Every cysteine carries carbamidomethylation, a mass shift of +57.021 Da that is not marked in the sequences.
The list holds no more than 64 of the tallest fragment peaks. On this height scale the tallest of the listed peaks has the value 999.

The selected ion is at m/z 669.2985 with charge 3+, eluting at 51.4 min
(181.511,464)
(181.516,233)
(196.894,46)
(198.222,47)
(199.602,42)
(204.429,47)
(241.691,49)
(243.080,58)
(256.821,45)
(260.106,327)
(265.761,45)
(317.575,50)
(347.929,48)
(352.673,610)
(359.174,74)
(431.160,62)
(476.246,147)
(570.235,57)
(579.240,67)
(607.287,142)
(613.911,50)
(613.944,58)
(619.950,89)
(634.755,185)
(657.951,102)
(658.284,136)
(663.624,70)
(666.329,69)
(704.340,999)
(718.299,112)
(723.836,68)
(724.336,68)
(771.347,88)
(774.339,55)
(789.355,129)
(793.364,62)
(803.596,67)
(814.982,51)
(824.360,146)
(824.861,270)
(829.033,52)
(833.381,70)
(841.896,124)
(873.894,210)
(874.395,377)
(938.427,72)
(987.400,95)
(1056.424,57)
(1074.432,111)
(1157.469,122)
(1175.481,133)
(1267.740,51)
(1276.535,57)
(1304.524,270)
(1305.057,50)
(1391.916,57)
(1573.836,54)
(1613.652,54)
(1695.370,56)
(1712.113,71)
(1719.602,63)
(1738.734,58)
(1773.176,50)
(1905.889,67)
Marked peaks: 666.329 y5+, 824.360 y13++, 873.894 y14++, 260.106 b2+, 359.174 b3+, 841.896 y14-CH4SO++, 243.080 b2-NH3+, 663.624 precursor-NH3+++, 824.861 y13++ M+1, 874.395 y14++ M+1
Assignment: MQVTMDRYEADWSM[Oxidation]VK
How sure: highly likely, 85%
PTMs: oxidation on M14
Chemical formula: C85H132N22O28S3
Precursor error: -0.3 ppm
Explained intensity: 22%
Bond coverage: 3 of 15
Precursor neutral mass: 2004.874 Da
Residues the ladder does not order: M1-Q2, T4-D11, W12-K16

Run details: The sample was sourced from Chlamydomonas reinhardtii. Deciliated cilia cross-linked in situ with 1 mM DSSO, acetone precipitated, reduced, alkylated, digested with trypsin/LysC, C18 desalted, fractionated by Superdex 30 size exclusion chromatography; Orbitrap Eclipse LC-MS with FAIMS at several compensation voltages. The sample: strain: CC-4422 (dhc1b-3, mt+); genotype: dhc1b-3 temperature-sensitive dynein-2 heavy chain mutant; material: cilia; treatment: 34 °C for 10 hours, in situ DSSO cross-linking; medium: Tris-acetate-phosphate (TAP); extract: DSSO cross-linked peptides, size exclusion chromatography fraction; fraction: SEC B12. Protein cleavage by trypsin. Tandem mass spectra were obtained on Orbitrap Eclipse.